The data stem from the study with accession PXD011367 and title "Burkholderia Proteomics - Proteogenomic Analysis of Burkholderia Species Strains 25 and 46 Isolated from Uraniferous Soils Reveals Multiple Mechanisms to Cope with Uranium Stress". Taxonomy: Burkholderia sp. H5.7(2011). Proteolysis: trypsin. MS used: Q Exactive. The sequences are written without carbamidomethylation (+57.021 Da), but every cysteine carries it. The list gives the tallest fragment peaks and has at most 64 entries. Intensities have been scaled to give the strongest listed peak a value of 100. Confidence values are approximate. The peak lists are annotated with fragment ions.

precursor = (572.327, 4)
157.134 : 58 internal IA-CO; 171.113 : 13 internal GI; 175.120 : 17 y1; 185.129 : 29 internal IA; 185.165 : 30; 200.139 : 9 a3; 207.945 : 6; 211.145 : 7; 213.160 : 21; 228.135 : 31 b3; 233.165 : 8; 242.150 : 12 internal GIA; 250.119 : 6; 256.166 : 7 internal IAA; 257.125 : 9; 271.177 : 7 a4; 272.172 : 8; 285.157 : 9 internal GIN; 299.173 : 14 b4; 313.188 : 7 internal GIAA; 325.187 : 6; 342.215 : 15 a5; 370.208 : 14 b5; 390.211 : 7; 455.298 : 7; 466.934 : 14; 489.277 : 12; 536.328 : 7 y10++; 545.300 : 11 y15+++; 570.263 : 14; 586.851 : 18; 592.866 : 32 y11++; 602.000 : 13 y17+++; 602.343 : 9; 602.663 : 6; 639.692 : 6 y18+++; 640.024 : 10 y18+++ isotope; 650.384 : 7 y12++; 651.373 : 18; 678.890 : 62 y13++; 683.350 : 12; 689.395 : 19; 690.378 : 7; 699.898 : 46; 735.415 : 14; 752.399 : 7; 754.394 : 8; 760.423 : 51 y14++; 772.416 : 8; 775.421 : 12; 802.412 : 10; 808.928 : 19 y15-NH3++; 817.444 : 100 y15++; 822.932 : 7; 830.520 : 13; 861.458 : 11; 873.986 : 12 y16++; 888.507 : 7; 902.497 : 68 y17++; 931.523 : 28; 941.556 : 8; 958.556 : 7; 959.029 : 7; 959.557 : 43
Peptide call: GGIAALGINYGDLGRQTGKVVAR
How sure: almost certain
Formula: C99H168N32O30
Monoisotopic mass: 2285.2604 Da
Matched intensity: 57%
Bond coverage: 12 of 22
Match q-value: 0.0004
Observed mass: 2285.279 Da